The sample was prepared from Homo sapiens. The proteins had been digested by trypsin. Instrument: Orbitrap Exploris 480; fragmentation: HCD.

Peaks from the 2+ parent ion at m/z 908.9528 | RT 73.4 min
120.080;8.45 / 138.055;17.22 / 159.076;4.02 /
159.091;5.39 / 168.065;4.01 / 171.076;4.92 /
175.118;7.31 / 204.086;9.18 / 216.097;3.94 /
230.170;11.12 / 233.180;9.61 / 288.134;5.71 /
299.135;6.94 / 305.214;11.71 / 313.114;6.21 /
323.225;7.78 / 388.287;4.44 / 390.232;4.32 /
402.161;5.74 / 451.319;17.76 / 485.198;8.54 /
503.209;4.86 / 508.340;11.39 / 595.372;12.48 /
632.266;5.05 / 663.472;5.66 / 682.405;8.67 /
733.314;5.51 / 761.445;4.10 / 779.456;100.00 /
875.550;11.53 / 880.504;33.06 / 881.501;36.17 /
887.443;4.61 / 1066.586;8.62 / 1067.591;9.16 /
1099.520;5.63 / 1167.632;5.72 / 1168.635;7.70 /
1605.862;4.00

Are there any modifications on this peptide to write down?
Yes, the following: a TMTpro tag on K15.

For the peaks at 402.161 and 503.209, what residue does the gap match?
The observed gap, 101.048, agrees with the residue mass of threonine (T), 101.048.

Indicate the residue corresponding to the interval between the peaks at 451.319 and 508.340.
A difference of 57.021 is observed; it matches glycine (G), residue mass 57.021.

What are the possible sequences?
DASGATFTWTPSSGK(tmtpro) (confidence 99%)

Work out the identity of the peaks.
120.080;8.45 imm F / 138.055;17.22 ? / 159.076;4.02 a2 /
159.091;5.39 imm W / 168.065;4.01 ? / 171.076;4.92 ? /
175.118;7.31 ? / 204.086;9.18 ? / 216.097;3.94 int ASG /
230.170;11.12 ? / 233.180;9.61 ? / 288.134;5.71 int TW /
299.135;6.94 ? / 305.214;11.71 whole tag / 313.114;6.21 b4-H2O /
323.225;7.78 ? / 388.287;4.44 ? / 390.232;4.32 ? /
402.161;5.74 b5 / 451.319;17.76 y1 / 485.198;8.54 b6-H2O /
503.209;4.86 b6 / 508.340;11.39 y2 / 595.372;12.48 y3 /
632.266;5.05 b7-H2O / 663.472;5.66 ? / 682.405;8.67 y4 /
733.314;5.51 b8-H2O / 761.445;4.10 y5-H2O / 779.456;100.00 y5 /
875.550;11.53 ? / 880.504;33.06 y6 / 881.501;36.17 y6 iso1 /
887.443;4.61 ? / 1066.586;8.62 y7 / 1067.591;9.16 y7 iso1 /
1099.520;5.63 ? / 1167.632;5.72 y8 / 1168.635;7.70 y8 iso1 /
1605.862;4.00 ?

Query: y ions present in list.
y1, y2, y3, y4, y5, y6, y7 and y8.

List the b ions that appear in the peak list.
b5 and b6.

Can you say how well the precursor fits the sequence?
Using the theoretical m/z of 908.9555, one obtains an error of -2.9 ppm.

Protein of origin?
Immunoglobulin alpha-2 heavy chain (P0DOX2), residues 256 to 270; number of other genes with the same peptide: 1.